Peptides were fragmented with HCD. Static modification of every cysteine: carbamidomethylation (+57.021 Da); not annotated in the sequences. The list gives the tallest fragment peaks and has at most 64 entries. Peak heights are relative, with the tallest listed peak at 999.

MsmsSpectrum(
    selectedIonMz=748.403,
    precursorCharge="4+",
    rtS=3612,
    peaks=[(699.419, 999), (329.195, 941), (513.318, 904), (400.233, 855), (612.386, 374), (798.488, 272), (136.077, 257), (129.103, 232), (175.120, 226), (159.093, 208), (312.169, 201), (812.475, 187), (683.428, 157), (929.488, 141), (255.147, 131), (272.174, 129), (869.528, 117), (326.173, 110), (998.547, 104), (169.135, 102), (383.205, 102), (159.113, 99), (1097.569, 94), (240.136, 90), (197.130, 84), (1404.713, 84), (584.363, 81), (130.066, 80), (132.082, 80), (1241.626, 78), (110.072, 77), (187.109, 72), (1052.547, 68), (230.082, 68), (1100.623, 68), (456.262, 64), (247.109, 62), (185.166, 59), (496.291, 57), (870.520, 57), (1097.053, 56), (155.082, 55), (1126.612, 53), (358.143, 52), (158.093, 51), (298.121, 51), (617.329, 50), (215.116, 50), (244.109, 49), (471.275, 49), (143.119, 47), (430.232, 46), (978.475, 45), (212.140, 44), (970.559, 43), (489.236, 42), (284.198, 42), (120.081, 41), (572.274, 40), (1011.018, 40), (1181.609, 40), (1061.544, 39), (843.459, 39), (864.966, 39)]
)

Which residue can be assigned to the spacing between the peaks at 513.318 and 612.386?
For a gap of 99.068, the match is valine (V), with residue mass 99.068.

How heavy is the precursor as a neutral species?
In daltons, 2989.583, from (m/z − 1.00728) × 4.

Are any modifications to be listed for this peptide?
Negative.

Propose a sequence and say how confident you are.
KVGWLVEWQDYKPVEYTAVSVLAGPR (99%)

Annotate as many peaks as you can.
ion	m/z
imm(Y)	136.077
int(GP)	155.082
y1-17	158.093
imm(W)	159.093
int(VS-28)	159.113
int(PV-28)	169.135
y1	175.120
int(VS)	187.109
int(PV)	197.130
int(GW)	244.109
y2-17	255.147
y2	272.174
int(VLA)	284.198
y3-17	312.169
int(PVE)	326.173
y3	329.195
y4-17	383.205
y4	400.233
int(VGWL)	456.262
b4	471.275
int(PVEY)	489.236
y5-17	496.291
y5	513.318
b5	584.363
y6	612.386
b6	683.428
y7	699.419
y8	798.488
b7	812.475
b14(2+)	864.966
y9	869.528
b15(2+)	929.488
a8	970.559
b8	998.547
b16(2+)	1011.018
b17-18(2+)	1052.547
b17(2+)	1061.544
b18(2+)	1097.053
b9	1126.612
b20-17(2+)	1181.609
b11	1404.713